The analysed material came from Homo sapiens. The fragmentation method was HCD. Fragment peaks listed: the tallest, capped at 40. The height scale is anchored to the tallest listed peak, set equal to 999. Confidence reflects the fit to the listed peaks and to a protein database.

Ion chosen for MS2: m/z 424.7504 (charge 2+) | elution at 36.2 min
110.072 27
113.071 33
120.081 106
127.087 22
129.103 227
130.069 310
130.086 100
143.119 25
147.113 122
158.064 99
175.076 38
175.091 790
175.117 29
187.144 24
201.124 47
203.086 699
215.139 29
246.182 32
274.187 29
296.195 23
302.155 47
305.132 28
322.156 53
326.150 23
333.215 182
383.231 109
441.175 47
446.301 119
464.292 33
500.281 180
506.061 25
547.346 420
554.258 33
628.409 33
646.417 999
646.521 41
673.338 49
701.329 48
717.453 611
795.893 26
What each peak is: 147.113 (y1 +K), 246.182 (y2 +V), 333.215 (y3 +S), 446.301 (y4 +I), 547.346 (y5 +T), 646.417 (y6 +V), 717.453 (y7 +A), 203.086 (b2 +MA), 302.155 (b3 +V), 129.103 (y1-H2O), 130.086 (y1-NH3), 215.139 (y4-NH3++), 628.409 (y6-H2O), 175.091 (a2), 201.124 (internal VT)
Call: MAVTISVK
Confidence: confident
Error: +3.0 ppm | Intensity explained: 75% | Bonds covered: 7 of 7 | Protein's organism: Homo sapiens